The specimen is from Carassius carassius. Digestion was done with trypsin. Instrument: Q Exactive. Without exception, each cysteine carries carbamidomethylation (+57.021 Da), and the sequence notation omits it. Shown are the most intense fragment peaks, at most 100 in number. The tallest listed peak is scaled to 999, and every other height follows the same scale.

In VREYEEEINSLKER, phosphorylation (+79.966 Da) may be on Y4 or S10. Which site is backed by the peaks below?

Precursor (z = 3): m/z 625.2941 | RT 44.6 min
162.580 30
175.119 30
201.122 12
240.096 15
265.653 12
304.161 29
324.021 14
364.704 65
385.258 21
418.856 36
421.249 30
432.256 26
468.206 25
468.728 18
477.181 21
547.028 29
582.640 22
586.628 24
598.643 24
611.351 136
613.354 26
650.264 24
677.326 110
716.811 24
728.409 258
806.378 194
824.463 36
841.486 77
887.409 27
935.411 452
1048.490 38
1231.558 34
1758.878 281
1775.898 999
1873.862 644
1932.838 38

It is S10, and not Y4, that fits b5 at 677.326, b6 at 806.378 and b7 at 935.411. The location is S10: VREYEEEINS[Phospho]LKER.

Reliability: almost certain
Fragment assignments: 1873.862 precursor | 935.411 b7 | 728.409 y6-98 | 806.378 b6 | 677.326 b5 | 841.486 y7-98 | 364.704 y6-98^2 | 1048.490 b8 | 1231.558 b10-98 | 175.119 y1 | 421.249 y7-98^2 | 304.161 y2 | 432.256 y3 | 468.206 b7^2